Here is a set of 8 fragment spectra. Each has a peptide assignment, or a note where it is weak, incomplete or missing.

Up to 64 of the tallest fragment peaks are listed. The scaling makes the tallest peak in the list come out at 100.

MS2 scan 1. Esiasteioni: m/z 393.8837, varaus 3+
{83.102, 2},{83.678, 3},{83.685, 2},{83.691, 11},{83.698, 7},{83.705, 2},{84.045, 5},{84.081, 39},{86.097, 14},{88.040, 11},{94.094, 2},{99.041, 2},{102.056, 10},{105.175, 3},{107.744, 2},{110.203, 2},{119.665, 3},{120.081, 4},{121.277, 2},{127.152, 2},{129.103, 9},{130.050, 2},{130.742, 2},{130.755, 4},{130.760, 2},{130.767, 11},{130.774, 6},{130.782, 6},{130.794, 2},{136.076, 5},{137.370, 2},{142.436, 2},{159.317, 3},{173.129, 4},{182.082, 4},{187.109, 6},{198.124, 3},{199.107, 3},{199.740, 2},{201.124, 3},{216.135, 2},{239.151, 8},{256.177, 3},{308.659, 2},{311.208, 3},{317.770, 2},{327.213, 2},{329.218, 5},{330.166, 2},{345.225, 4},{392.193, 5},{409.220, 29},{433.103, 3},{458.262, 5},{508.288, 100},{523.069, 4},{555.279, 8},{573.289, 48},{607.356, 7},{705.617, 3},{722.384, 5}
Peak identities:
84.045 imm(E-H2O)
84.081 imm(K-NH3)
86.097 imm(L/I)
88.040 imm(D)
102.056 imm(E)
136.076 imm(Y)
173.129 int SL-CO
182.082 y1
198.124 b2-H2O
199.107 b2-NH3
201.124 int SL
216.135 b2
256.177 int VR
311.208 b3-H2O
327.213 int VRA
329.218 b3
330.166 int SLE
392.193 y3-NH3
409.220 y3
458.262 b4
508.288 y4
555.279 b5-H2O
573.289 b5
607.356 y5
722.384 y6
Interpretation: KSLEDVVRAY
P(correct): 0.99
Chemical formula: C52H86N14O17
Monoisotopic mass: 1178.6295 Da
Share of listed intensity explained: 71%
Bond coverage: 7 of 9

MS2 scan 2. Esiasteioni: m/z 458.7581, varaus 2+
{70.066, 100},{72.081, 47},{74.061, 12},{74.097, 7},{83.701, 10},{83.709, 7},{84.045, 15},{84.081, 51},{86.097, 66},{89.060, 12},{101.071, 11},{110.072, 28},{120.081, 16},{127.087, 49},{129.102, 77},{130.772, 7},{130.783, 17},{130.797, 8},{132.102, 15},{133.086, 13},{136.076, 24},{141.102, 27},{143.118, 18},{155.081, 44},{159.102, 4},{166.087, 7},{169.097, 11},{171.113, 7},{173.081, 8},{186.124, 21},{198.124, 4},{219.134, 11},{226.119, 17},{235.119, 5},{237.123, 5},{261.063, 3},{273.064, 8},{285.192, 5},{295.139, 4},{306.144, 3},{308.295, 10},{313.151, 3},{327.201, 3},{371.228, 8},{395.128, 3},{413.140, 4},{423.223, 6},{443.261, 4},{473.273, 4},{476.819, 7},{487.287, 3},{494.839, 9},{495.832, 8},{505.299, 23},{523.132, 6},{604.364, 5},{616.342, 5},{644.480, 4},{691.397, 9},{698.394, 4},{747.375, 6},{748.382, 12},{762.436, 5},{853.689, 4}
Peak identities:
70.066 imm(P)
72.081 imm(V)
74.061 imm(T)
84.081 imm(K-NH3)
86.097 imm(L/I)
127.087 a2
132.102 y1
141.102 int PA-CO
155.081 b2
169.097 int PA
186.124 int GK
198.124 a3
219.134 y2
226.119 b3
285.192 int VGK
295.139 b4-H2O
313.151 b4
487.287 y5-H2O
505.299 y5
604.364 y6
691.397 y7
762.436 y8
Interpretation: GPASVGKTSL
P(correct): 0.99
Chemical formula: C39H69N11O14
Monoisotopic mass: 915.5025 Da
Share of listed intensity explained: 55%
Bond coverage: 6 of 9

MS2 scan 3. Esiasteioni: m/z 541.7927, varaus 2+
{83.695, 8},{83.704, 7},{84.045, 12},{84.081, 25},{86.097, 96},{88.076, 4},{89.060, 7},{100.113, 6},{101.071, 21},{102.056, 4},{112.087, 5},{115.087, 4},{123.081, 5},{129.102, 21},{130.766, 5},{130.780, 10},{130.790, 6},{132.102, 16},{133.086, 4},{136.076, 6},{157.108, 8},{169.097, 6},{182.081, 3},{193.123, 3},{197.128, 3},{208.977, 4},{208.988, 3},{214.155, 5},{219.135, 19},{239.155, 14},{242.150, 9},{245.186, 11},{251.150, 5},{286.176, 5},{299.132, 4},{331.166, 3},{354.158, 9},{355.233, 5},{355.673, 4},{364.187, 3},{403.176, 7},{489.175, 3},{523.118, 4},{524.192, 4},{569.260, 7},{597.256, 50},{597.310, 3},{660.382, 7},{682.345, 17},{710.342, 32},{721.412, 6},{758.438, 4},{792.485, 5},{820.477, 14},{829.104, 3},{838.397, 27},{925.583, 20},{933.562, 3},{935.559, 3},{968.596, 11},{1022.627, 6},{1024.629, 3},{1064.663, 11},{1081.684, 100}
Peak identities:
84.045 imm(Q-NH3)
86.097 imm(L/I)
101.071 imm(Q)
112.087 imm(R-NH3)
132.102 y1
245.186 y2
299.132 b5(2+)
355.233 y3-H2O
355.673 b6(2+)
403.176 b3
569.260 a5
597.256 b5
682.345 a6
710.342 b6
838.397 b7
Interpretation: RMDGHIQLI
P(correct): 0.99
Chemical formula: C46H79N15O13S
Monoisotopic mass: 1081.5702 Da
Share of listed intensity explained: 42%
Bond coverage: 5 of 8

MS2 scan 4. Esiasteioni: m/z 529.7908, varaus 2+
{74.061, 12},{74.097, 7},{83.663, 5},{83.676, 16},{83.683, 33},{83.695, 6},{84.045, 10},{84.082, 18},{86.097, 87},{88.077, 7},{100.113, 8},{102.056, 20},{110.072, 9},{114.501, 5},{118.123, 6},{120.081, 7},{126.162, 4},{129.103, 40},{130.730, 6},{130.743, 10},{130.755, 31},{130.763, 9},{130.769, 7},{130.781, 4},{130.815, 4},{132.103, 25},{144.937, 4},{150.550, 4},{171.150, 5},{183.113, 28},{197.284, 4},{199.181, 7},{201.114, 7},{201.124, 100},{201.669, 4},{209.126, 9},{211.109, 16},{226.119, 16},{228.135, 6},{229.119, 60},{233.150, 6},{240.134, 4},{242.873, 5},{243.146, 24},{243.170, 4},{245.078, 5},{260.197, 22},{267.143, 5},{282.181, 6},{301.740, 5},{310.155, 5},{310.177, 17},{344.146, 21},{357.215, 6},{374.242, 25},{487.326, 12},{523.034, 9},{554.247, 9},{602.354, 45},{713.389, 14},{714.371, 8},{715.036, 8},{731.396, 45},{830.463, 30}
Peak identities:
84.045 imm(E-H2O)
84.082 imm(K-NH3)
86.097 imm(L/I)
102.056 a1
132.103 y1
201.124 a2
211.109 b2-H2O
228.135 int IN
229.119 b2
243.146 int NK
243.170 y2-NH3
245.078 int ED
260.197 y2
310.177 b3-H2O
344.146 int VED
357.215 y3-NH3
374.242 y3
487.326 y4
554.247 b5-H2O
602.354 y5
713.389 y6-H2O
714.371 y6-NH3
731.396 y6
830.463 y7
Interpretation: EVVEDINKL
P(correct): 0.99
Chemical formula: C46H79N11O17
Monoisotopic mass: 1057.5655 Da
Share of listed intensity explained: 62%
Bond coverage: 7 of 8

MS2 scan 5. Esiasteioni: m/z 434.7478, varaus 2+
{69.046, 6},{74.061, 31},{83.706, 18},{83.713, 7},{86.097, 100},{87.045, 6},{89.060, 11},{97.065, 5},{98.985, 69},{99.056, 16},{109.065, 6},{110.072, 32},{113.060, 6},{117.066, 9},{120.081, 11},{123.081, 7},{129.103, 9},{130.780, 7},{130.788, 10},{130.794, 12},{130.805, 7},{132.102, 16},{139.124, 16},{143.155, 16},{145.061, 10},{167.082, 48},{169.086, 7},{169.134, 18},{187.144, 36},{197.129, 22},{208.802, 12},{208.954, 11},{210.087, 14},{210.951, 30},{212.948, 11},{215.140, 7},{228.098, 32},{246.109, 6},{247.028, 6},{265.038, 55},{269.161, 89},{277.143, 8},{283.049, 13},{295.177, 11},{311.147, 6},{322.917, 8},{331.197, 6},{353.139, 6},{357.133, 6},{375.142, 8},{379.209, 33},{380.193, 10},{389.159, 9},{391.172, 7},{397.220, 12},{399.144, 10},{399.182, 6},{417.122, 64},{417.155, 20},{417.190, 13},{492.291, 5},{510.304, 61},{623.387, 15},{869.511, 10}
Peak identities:
74.061 imm(T)
86.097 imm(L/I)
110.072 imm(H)
117.066 a2
132.102 y1
145.061 b2
228.098 b3-H2O
246.109 b3
269.161 y2
379.209 y3-H2O
380.193 y3-NH3
397.220 y3
492.291 y4-H2O
510.304 y4
623.387 y5
Interpretation: GSTILQHI
P(correct): 0.99
Chemical formula: C38H65N11O12
Monoisotopic mass: 867.4814 Da
Share of listed intensity explained: 39%
Bond coverage: 6 of 7

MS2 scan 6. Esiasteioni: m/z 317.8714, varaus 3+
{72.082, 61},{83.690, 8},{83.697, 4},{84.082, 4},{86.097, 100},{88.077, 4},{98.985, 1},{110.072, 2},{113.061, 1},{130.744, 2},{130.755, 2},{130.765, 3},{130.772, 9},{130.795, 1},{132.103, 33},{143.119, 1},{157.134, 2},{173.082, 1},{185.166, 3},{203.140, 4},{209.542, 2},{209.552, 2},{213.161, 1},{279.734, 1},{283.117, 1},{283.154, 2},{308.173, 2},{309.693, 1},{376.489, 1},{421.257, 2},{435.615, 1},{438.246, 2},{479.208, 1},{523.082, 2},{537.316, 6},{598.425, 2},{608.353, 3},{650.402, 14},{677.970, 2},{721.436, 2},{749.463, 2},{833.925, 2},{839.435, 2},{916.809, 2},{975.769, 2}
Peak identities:
72.082 imm(V)
84.082 imm(K-NH3)
86.097 imm(L/I)
110.072 imm(H)
132.103 y1
185.166 int VL-CO
203.140 y2
213.161 int VL
308.173 int HAV
421.257 int HAVL
438.246 b4
537.316 b5
650.402 b6
749.463 b7
Interpretation: KTHAVLVAL
P(correct): 0.99
Chemical formula: C44H78N12O11
Monoisotopic mass: 950.5913 Da
Share of listed intensity explained: 78%
Bond coverage: 5 of 8

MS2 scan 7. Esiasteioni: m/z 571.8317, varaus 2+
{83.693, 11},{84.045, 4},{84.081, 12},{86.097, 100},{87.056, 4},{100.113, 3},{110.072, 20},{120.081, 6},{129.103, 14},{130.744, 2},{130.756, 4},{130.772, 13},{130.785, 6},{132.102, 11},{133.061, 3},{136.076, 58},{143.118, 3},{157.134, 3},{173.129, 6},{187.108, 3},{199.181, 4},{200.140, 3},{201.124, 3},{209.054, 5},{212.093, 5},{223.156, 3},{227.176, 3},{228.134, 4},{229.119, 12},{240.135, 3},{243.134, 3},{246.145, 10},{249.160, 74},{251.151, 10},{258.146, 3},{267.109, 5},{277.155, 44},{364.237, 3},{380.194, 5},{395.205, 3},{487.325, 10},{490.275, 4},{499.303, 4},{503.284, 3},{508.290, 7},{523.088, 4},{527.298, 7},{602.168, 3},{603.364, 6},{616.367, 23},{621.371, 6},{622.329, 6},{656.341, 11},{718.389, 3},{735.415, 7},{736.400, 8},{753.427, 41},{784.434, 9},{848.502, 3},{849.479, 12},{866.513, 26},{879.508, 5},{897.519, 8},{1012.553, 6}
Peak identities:
84.045 imm(E-H2O)
84.081 imm(K-NH3)
86.097 imm(L/I)
87.056 imm(N)
110.072 imm(H)
132.102 y1
136.076 imm(Y)
199.181 int LL-CO
223.156 int LH-CO
227.176 int LL
228.134 y2-H2O
229.119 y2-NH3
240.135 int EK-H2O
246.145 y2
249.160 a2
251.151 int LH
258.146 int EK
267.109 int HE
277.155 b2
364.237 int LLH
380.194 int LHE
395.205 int HEK
487.325 y4
499.303 a4
508.290 int LHEK
527.298 b4
616.367 y5
656.341 b5
735.415 y6-H2O
736.400 y6-NH3
753.427 y6
784.434 b6
848.502 y7-H2O
849.479 y7-NH3
866.513 y7
879.508 b7-H2O
897.519 b7
Interpretation: YLLHEKLNL
P(correct): 0.99
Chemical formula: C54H87N13O14
Monoisotopic mass: 1141.6495 Da
Share of listed intensity explained: 81%
Bond coverage: 7 of 8

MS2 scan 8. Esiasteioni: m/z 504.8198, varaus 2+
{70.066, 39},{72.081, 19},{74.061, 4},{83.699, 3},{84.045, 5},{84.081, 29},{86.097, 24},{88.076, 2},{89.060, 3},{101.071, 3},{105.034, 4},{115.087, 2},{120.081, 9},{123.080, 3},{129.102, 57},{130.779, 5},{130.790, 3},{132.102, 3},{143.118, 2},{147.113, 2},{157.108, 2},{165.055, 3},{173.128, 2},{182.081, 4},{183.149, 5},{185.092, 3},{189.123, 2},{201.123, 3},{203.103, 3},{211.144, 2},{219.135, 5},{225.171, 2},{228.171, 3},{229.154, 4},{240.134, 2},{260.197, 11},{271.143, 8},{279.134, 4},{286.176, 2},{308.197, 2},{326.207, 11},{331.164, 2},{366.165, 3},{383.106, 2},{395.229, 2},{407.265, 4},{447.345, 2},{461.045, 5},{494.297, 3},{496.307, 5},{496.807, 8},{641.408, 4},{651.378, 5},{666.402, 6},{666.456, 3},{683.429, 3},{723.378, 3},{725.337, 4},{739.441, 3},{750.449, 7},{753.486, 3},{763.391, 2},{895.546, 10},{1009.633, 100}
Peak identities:
70.066 imm(P)
86.097 imm(L/I)
132.102 y1
211.144 y2-H2O
229.154 y2
308.197 y3-H2O
326.207 y3
496.307 parent-NH3(2+)
666.402 b6-NH3
683.429 b6
739.441 y7
Interpretation: RILSGRPPL
P(correct): 0.60
Other possibilities: LSGRRIPPL [0.35]

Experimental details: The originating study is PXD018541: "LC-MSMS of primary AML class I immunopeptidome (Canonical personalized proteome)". Sample origin: Homo sapiens. Note that the peptides were measured with no protease digestion. Measured on Q Exactive HF.